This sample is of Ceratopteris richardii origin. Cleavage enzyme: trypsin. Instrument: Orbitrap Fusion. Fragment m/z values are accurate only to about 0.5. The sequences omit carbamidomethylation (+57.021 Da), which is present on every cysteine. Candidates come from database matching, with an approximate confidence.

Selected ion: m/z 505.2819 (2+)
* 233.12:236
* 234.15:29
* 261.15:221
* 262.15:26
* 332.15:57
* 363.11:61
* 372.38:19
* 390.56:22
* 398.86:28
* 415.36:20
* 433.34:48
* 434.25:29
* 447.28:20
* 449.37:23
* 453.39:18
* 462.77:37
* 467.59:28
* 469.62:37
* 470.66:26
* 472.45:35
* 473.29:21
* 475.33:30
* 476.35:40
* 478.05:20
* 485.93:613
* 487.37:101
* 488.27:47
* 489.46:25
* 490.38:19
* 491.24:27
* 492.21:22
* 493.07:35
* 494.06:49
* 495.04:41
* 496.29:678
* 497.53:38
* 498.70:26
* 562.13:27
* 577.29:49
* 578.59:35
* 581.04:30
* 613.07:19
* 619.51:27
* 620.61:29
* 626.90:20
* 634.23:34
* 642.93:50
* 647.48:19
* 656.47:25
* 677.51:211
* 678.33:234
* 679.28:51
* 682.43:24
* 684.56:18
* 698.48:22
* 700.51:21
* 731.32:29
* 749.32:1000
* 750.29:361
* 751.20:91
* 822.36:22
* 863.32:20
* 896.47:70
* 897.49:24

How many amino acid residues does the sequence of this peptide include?
Residue count: 9.

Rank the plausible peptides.
1. LFATTLSEK 0.99

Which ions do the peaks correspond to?
233.12,a2
261.15,b2
332.15,b3
363.11,y3
433.34,b4
496.29,prec-H2O^2+
577.29,y5
678.33,y6
679.28,y6 13C
731.32,y7-H2O
749.32,y7
750.29,y7 13C
896.47,y8
897.49,y8 13C

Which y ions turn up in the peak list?
y3, y5, y6, y7 and y8.

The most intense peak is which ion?
Assignment for m/z 749.32: y7, i.e. the last 7 residues (ATTLSEK), charge 1+.

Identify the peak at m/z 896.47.
You are looking at y8 at m/z 896.47, which corresponds to the last 8 residues (FATTLSEK), charge 1+.